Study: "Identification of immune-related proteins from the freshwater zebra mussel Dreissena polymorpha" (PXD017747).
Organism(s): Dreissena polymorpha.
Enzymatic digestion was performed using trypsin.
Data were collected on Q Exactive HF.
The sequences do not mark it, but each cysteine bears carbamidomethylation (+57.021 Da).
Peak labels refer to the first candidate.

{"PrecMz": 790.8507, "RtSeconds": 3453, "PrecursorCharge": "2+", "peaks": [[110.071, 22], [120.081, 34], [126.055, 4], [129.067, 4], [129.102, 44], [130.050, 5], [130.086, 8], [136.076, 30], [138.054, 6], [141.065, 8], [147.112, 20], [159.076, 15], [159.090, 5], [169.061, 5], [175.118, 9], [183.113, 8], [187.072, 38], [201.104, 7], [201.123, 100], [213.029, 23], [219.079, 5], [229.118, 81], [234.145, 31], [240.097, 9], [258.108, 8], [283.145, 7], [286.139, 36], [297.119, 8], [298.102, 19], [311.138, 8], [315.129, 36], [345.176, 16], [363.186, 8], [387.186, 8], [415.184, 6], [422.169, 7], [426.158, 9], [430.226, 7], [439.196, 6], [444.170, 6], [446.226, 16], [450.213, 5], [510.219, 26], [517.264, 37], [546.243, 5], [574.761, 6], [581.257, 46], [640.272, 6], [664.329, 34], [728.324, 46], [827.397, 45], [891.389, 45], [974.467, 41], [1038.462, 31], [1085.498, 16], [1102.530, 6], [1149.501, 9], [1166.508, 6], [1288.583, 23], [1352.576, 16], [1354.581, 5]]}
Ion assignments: 120.081 = immonium F, 129.102 = y1-H2O, 130.086 = y1-NH3, 136.076 = immonium Y, 147.112 = y1, 159.076 = int(EG-CO), 169.061 = int(EG-H2O), 187.072 = int(EG), 201.123 = a2, 219.079 = int(AM[Oxidation]), 229.118 = b2, 234.145 = y2, 240.097 = int(EQ-H2O), 258.108 = int(EQ), 283.145 = int(FY-CO), 286.139 = b3, 297.119 = int(GEQ-H2O), 311.138 = int(FY), 315.129 = int(GEQ), 345.176 = y3-H2O, 363.186 = y3, 387.186 = a4, 415.184 = b4, 439.196 = int(QFY), 444.170 = int(EGEQ), 446.226 = y4-CH4SO, 510.219 = y4, 574.761 = y9-H2O^2, 581.257 = y5, 664.329 = y6-CH4SO, 728.324 = y6, 891.389 = y7, 1038.462 = y8, 1149.501 = y9-NH3, 1166.508 = y9, 1288.583 = y11-CH4SO, 1352.576 = y11
Possible peptides: {"VEGEQFYFAM[Oxidation]ESK": "99%"}
Mods: oxidation on M10
Calculated monoisotopic mass: 1579.6865 Da
Precursor mass error: +0.2 ppm
Matched intensity: 74%
Bond coverage: 11 of 12
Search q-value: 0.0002
Protein: Uncharacterized protein (DPMN_154696, A0A9D4JAM8)
Protein's organism: Dreissena polymorpha
Order taken from the database: V1-E2